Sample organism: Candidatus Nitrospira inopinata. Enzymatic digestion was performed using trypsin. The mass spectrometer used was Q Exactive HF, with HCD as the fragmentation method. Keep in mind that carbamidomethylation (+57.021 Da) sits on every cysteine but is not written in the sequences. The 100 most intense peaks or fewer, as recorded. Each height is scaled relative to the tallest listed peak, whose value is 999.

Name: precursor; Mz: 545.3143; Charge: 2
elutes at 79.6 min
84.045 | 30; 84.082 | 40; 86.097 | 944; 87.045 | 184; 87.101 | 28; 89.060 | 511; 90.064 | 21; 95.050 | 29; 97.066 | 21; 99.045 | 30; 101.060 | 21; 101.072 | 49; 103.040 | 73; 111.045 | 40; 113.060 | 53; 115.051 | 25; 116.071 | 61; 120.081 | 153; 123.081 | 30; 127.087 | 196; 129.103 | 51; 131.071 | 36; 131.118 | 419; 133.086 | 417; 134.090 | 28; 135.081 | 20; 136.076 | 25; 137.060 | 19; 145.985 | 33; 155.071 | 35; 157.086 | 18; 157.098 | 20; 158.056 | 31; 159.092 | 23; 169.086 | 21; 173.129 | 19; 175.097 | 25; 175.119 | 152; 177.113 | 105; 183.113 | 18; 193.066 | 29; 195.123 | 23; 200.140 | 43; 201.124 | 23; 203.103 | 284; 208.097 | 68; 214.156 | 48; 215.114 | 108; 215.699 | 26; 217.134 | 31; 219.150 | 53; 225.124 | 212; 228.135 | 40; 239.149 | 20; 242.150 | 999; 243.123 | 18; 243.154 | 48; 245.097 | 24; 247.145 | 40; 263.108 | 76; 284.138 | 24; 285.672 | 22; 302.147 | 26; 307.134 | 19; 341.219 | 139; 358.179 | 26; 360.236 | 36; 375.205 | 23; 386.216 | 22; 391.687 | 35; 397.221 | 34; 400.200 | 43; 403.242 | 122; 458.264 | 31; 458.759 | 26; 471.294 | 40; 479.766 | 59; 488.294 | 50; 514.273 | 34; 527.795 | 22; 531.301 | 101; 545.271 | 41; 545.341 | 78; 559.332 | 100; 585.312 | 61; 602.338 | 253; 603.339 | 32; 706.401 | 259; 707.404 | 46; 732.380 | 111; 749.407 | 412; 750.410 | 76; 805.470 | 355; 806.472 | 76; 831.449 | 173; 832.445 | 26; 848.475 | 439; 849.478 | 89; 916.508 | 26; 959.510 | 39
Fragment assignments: none
Suggested sequence: none found